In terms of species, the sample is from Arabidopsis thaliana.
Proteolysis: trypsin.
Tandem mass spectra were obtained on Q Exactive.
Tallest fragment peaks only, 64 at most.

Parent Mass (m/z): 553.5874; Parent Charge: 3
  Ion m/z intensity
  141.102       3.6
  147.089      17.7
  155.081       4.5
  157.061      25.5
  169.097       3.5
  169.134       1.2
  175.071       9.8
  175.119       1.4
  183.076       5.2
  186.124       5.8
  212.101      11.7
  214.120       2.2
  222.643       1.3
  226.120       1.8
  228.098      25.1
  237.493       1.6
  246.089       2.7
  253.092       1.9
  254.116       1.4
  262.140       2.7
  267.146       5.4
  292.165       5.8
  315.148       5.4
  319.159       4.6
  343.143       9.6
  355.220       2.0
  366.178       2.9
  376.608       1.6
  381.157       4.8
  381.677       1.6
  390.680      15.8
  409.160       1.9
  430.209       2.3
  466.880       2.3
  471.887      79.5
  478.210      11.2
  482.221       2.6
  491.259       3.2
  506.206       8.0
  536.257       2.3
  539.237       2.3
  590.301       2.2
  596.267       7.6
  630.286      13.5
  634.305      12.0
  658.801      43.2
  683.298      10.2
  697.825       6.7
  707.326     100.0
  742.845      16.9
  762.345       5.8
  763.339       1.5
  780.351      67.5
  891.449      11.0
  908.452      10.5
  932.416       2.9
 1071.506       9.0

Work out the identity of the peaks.
y2: 262.140
y3: 319.159
y4: 482.221
y6: 596.267
y7: 683.298
y8: 780.351
y8^2: 390.680
y9: 908.452
y10: 1071.506
y10^2: 536.257
y12^2: 630.286
y13^2: 658.801
y14^2: 707.326
y14^3: 471.887
y15^2: 742.845
b2: 175.071
y8-H2O: 762.345
y8-H2O^2: 381.677
b2-H2O: 157.061
b3-H2O: 228.098
internal-AP-CO: 141.102
internal-PG: 155.081
internal-AP: 169.097
internal-PGG: 212.101
internal-APG: 226.120
internal-GGM: 246.089
internal-YK: 292.165
internal-PGGM: 343.143
internal-PGGMY: 506.206

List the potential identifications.
SSAPGGMYKPSGGYGDK, almost certain, 99%